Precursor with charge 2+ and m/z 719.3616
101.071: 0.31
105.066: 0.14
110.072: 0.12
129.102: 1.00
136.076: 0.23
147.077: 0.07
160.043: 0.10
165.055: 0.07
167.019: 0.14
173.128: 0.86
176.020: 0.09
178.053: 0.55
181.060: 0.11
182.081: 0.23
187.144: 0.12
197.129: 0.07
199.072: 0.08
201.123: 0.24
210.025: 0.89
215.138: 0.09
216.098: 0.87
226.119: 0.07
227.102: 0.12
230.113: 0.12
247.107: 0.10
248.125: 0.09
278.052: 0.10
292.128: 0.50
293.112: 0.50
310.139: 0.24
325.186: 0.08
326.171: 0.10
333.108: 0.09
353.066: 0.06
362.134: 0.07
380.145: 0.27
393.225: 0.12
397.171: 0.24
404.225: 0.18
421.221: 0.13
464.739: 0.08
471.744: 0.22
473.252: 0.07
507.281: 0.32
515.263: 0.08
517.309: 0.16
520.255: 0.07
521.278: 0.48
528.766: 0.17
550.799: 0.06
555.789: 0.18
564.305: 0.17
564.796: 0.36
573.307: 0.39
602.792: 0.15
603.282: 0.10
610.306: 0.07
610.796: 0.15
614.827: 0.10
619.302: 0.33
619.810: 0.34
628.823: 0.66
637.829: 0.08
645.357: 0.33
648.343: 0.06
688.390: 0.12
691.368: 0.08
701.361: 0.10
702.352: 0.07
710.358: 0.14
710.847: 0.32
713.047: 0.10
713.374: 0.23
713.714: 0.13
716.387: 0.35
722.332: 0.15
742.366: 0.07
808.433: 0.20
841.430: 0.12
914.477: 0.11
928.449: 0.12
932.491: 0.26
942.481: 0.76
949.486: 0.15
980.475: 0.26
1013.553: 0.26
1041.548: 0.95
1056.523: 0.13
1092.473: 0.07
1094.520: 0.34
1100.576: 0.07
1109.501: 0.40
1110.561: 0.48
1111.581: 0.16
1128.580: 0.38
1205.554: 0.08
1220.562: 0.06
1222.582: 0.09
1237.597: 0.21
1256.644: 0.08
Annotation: immonium Q = 101.07 | immonium Y = 136.08 | a2+ = 173.13 | y1+ = 182.08 | b2+ = 201.12 | internal SQ = 216.10 | internal PE = 227.10 | y2-H2O+ = 292.13 | y2-NH3+ = 293.11 | y2+ = 310.14 | internal PEV = 326.17 | y3-NH3+ = 380.15 | y3+ = 397.17 | b8++ = 471.74 | b9++ = 521.28 | b10-H2O++ = 555.79 | b10++ = 564.80 | y10++ = 619.30 | b11++ = 628.82 | a6+ = 688.39 | parent-H2O++ = 710.36 | parent-NH3++ = 710.85 | b6+ = 716.39 | y6+ = 722.33 | b8+ = 942.48 | a9+ = 1013.55 | b9+ = 1041.55 | y9-NH3+ = 1092.47 | y9+ = 1109.50 | b10-H2O+ = 1110.56 | b10+ = 1128.58 | y10-NH3+ = 1220.56 | y10+ = 1237.60 | b11+ = 1256.64
Best candidate: SLKC[Carbamidomethyl]RAPEVSQY (99%)
Formula: C61H100N18O20S; Mass error: +0.3 ppm; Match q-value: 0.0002; Source protein: AP-2 complex subunit beta (AP2B1, P63010); Species: Homo sapiens; Measured neutral mass: 1436.709 Da; Stretches of unproven order: S1-L2, C4-A6, P7-E8

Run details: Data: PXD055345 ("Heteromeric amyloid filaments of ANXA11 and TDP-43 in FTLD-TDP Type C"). The sample analysed here came from Homo sapiens. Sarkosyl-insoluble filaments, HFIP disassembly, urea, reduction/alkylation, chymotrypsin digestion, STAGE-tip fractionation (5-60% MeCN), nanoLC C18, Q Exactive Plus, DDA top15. Recorded for this sample: material: prefrontal cortex, sarkosyl-insoluble filament extract; clinical group: FTLD-TDP type C; extract: sarkosyl-insoluble, chymotrypsin digest; fraction: 2. Enzymatic digestion was performed using chymotrypsin. Measured on Q Exactive Plus (HCD).